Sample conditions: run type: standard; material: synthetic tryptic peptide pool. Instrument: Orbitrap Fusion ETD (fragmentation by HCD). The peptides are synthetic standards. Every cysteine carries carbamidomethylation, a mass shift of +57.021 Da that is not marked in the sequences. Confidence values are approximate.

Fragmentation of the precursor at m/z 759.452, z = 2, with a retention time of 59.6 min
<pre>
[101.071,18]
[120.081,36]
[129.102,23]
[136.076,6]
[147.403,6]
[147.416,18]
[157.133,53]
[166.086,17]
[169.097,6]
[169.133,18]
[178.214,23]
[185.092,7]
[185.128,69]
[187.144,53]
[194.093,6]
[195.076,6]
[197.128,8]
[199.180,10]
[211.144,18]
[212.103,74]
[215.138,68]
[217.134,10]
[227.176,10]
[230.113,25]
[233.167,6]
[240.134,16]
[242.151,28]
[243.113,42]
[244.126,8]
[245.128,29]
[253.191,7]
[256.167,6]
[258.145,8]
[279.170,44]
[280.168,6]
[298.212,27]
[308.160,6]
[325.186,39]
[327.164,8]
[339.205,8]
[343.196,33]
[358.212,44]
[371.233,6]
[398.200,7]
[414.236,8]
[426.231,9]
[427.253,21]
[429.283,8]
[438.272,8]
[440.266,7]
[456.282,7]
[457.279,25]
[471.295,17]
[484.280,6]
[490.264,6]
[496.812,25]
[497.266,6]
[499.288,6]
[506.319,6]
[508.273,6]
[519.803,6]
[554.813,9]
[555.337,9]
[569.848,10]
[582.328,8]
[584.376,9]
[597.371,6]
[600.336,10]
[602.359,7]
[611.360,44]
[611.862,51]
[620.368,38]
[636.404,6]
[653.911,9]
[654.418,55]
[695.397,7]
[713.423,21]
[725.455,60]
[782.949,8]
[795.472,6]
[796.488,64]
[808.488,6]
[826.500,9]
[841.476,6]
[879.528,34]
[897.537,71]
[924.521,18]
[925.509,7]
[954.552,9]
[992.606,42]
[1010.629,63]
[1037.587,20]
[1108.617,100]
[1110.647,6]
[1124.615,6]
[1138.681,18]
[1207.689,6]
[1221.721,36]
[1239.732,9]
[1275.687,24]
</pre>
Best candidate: ALLEKVAATLQTLF
Conf.: 99%
Other candidates: none
Modified residues: none
Monoisotopic mass: 1516.8865 Da
Bonds covered: 11 of 13
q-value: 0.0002
Precursor neutral mass: 1516.889 Da
Peak identities: imm(Q) = 101.071, imm(F) = 120.081, a2 = 157.133, y1 = 166.086, b2 = 185.128, internal-TL-28 = 187.144, internal-TL-18 = 197.128, internal-LL-28 = 199.180, internal-QT-18 = 212.103, internal-TL = 215.138, internal-LL = 227.176, internal-QT = 230.113, internal-EK-18 = 240.134, internal-LQ = 242.151, internal-AAT = 244.126, internal-EK = 258.145, y2 = 279.170, y2 M+1 = 280.168, b3 = 298.212, internal-TLQ-18 = 325.186, internal-TLQ = 343.196, internal-LEK = 371.233, internal-ATLQ = 414.236, b4 = 427.253, b9-18^2 = 440.266, internal-LQTL = 456.282, y4-18 = 490.264, b10-18^2 = 496.812, y4 = 508.273, b11^2 = 569.848, b12-18^2 = 611.360, b12-17^2 = 611.862, b12^2 = 620.368, b6-18 = 636.404, b6 = 654.418, b7 = 725.455, b8 = 796.488, b9-18 = 879.528, b9 = 897.537, b10-18 = 992.606, b10 = 1010.629, b11 = 1138.681, b12-18 = 1221.721, b12 = 1239.732